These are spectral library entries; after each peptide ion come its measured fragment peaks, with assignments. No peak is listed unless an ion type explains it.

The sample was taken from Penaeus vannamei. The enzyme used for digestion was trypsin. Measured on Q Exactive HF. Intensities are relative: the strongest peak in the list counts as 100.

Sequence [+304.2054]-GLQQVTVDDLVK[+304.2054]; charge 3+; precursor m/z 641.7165
101.071 8 imm(Q)
451.313 100 y1
475.315 23 b2
550.383 34 y2
603.374 25 b3
731.431 34 b4
830.499 19 b5
893.523 11 y5
913.531 13 b6-H2O
1260.676 11 b9
Estimated confidence: 0.99

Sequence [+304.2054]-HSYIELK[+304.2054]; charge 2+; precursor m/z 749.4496
110.072 100 imm(H)
136.076 18 imm(Y)
305.210 51 tag ion
414.273 33 a1
442.271 46 b1
451.315 65 y1
529.301 17 b2
564.401 23 y2
692.367 16 b3
934.490 19 b5
1056.622 18 y6
Estimated confidence: 0.98

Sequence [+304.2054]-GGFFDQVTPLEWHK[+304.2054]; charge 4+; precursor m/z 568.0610
101.071 18 imm(Q)
110.071 46 imm(H)
419.255 24 b2
451.315 100 y1
538.326 17 a3
557.318 18 y6^2
566.318 55 b3
588.375 19 y2
607.841 18 y7^2
713.391 18 b4
Estimated confidence: 0.99

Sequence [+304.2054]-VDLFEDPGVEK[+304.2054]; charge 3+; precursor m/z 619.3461
102.055 13 imm(E)
127.086 10 int. PG-CO
155.081 52 int. PG
185.092 7 int. DP-CO
213.087 8 int. DP
227.064 6 int. ED-H2O
245.077 6 int. ED
254.150 17 int. PGV
270.107 17 int. DPG
277.118 13 int. FE
305.209 20 tag ion
376.282 6 a1
383.194 11 int. PGVE
392.144 11 int. FED
404.279 49 b1
417.253 59 y5^2
451.316 61 y1
519.305 100 b2
562.348 24 y2-H2O
580.361 85 y2
604.397 10 a3
632.390 77 b3
679.428 19 y3
736.448 36 y4
751.462 9 a4
779.459 34 b4
833.502 33 y5
908.500 21 b5
1023.528 72 b6
1177.604 18 b8
Estimated confidence: 0.99